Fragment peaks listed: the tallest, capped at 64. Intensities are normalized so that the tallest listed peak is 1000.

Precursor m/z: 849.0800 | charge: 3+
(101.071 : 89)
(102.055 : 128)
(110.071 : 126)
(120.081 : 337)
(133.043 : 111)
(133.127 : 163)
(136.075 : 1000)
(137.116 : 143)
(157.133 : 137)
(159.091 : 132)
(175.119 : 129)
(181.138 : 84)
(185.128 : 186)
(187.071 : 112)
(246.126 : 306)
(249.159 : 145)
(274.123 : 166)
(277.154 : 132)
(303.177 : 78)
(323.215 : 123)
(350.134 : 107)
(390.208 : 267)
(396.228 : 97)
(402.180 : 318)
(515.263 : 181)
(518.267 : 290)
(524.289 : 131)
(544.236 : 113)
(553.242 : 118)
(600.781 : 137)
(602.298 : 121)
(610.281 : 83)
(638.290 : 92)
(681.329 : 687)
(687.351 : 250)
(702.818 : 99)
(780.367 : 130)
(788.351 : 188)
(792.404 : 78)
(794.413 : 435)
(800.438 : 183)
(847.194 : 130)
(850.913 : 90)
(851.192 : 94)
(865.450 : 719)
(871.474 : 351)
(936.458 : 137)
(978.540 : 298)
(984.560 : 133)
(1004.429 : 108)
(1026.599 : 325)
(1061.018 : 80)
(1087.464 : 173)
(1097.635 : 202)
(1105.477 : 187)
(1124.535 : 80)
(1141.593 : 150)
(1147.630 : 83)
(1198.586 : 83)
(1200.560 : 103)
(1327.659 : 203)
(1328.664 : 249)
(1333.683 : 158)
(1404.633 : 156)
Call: C(cam)IQLSGETDTIGEYIALYQSQR 99%
Modifications: carbamidomethylation on C1 | Matched intensity: 63% | Source protein: Golgin subfamily A member 2 (GOLGA2, Q08379) | Organism: Homo sapiens | Neutral mass: 2544.218 Da | Residues the ladder does not order: C1-I2, G6-E7, T8-D9, G12-E13
Annotation:
Q immonium 101.071
E immonium 102.055
a1 133.043
Y immonium 136.075
int(IA-CO) 157.133
y1 175.119
int(IA) 185.128
int(GE) 187.071
a2 246.126
int(YI-CO) 249.159
b2 274.123
int(YI) 277.154
y2 303.177
int(GEY) 350.134
y3 390.208
b3 402.180
b4 515.263
y4 518.267
b5 602.298
y5 681.329
b7 788.351
y6 794.413
y7 865.450
y8 978.540
b9 1004.429
b10-H2O 1087.464
b10 1105.477
y9 1141.593
b11-H2O 1200.560
y11 1327.659
y11 iso1 1328.664
b13 1404.633

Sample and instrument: The sample under study is from Homo sapiens. Sample details: extract: whole proteome; method: triplex SILAC (light/medium/heavy), basic reversed-phase fractionation, Q Exactive; silac mix: light lenalidomide 1 uM, medium lenalidomide 10 uM, heavy DMSO; fraction: 13. The digestion used trypsin. Spectra were acquired by HCD fragmentation.